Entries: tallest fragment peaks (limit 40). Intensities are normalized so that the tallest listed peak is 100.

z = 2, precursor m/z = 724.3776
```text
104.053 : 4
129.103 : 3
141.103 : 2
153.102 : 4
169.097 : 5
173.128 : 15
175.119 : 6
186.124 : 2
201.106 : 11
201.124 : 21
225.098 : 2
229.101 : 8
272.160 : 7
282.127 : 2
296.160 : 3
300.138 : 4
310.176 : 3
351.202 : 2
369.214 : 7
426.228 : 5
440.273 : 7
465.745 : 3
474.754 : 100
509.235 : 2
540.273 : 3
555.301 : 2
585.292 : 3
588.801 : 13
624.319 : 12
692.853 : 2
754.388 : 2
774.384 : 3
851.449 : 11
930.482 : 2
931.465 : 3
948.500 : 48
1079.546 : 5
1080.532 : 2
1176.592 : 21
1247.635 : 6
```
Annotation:
imm M: 104.05
int AP-CO: 141.10
int AP: 169.10
a2: 173.13
y1: 175.12
int PM-CO: 201.11
b2: 201.12
int PM: 229.10
b3: 272.16
int APM: 300.14
b4-H2O: 351.20
b4: 369.21
y7^2+: 426.23
y3: 440.27
y8-H2O^2+: 465.75
y8^2+: 474.75
int PPAQD: 509.24
y9^2+: 540.27
y4: 555.30
y10^2+: 588.80
y11^2+: 624.32
y7: 851.45
y8-H2O: 930.48
y8-NH3: 931.47
y8: 948.50
y9: 1079.55
y10: 1176.59
y11: 1247.64
Assignment: TVAPMPPAQDHKR 99%
Theoretical neutral mass: 1446.7402 Da
Mass error: +0.3 ppm
Cleavages seen: 8 of 12
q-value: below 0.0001

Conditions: Species in the dataset: Homo sapiens and Mus musculus. Enzyme: trypsin. The peptides were measured on Q Exactive.